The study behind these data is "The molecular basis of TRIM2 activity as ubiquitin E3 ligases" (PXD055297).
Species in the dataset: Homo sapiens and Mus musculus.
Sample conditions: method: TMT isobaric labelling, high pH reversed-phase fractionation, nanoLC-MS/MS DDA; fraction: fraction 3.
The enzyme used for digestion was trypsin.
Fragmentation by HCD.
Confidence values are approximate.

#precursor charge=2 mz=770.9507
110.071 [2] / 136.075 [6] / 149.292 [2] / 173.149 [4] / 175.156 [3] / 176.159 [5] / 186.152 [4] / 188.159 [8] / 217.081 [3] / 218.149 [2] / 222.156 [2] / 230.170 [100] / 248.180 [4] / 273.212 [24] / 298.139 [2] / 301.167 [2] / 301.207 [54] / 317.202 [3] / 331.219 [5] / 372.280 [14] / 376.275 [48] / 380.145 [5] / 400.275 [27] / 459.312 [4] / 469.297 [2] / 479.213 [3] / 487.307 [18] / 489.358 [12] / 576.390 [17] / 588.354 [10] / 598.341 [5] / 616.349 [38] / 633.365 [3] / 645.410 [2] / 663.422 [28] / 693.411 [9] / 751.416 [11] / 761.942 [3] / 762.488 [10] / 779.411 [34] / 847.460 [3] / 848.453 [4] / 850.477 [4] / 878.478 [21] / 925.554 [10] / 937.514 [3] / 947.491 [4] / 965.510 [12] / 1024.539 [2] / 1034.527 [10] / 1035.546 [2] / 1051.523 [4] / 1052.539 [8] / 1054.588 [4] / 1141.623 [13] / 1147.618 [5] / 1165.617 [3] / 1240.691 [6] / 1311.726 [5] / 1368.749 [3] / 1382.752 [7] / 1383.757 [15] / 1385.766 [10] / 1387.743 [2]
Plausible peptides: {"[TMT6plex]-AVSEYVSSIK[TMT6plex]": 0.99}
Modified residues: a TMT 6/10/11-plex tag on the N-terminus and a TMT 6/10/11-plex tag on K10; Share of listed intensity explained: 82%; Cleavages seen: 9 of 9; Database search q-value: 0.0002; Residues the ladder does not order: none
Ion assignments:
imm(Y) 136.075
SE internal 217.081
cleaved tag 230.170
a1 273.212
b1 301.207
a2 372.280
y1 376.275
SEY internal 380.145
b2 400.275
a3 459.312
b3-H2O 469.297
VSEY internal 479.213
b3 487.307
y2 489.358
y3 576.390
a4 588.354
b4-H2O 598.341
b4 616.349
y4-H2O 645.410
y4 663.422
a5 751.416
precursor-H2O++ 761.942
y5 762.488
b5 779.411
b6 878.478
y6 925.554
a7 937.514
b7 965.510
b8-H2O 1034.527
b8 1052.539
y7 1054.588
y8 1141.623
b9-H2O 1147.618
b9 1165.617
y9 1240.691